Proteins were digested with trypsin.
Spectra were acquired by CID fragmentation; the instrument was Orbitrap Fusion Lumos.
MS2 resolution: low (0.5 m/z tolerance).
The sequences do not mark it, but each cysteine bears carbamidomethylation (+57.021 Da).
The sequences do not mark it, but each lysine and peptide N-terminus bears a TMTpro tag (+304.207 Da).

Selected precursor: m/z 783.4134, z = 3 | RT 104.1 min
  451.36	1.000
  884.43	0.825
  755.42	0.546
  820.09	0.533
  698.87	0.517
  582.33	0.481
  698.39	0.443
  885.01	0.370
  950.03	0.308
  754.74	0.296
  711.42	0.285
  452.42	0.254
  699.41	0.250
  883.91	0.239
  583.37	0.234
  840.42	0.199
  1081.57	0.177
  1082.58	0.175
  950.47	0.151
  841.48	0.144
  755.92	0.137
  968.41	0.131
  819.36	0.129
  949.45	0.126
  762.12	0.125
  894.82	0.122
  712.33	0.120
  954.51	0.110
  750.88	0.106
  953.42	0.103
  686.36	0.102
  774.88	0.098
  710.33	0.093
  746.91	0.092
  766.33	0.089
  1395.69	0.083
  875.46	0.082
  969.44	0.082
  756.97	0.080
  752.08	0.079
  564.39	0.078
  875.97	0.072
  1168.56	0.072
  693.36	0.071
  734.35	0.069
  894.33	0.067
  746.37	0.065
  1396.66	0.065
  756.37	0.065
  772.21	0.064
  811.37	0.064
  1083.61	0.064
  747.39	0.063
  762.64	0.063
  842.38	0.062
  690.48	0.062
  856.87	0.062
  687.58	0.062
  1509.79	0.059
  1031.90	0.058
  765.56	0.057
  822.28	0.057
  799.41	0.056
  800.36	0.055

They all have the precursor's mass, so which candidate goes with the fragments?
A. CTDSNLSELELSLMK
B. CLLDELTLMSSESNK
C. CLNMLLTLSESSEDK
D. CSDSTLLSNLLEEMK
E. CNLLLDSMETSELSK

Option D. Ion matches (b and y): 4 for A, 2 for B, 1 for C, 13 for D and 4 for E.

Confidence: 99%
Interpreted peaks: 451.36 y1 | 452.42 y1 iso1 | 564.39 y2-H2O | 582.33 y2 | 583.37 y2 iso1 | 693.36 y3-H2O | 698.39 b10++ | 711.42 y3 | 712.33 y3 iso1 | 754.74 b11++ | 819.36 b12++ | 840.42 y4 | 884.43 b13++ | 949.45 b14++ | 950.47 b6-H2O | 953.42 y5 | 968.41 b6 | 969.44 b6 iso1 | 1081.57 b7 | 1168.56 b8 | 1395.69 b10 | 1396.66 b10 iso1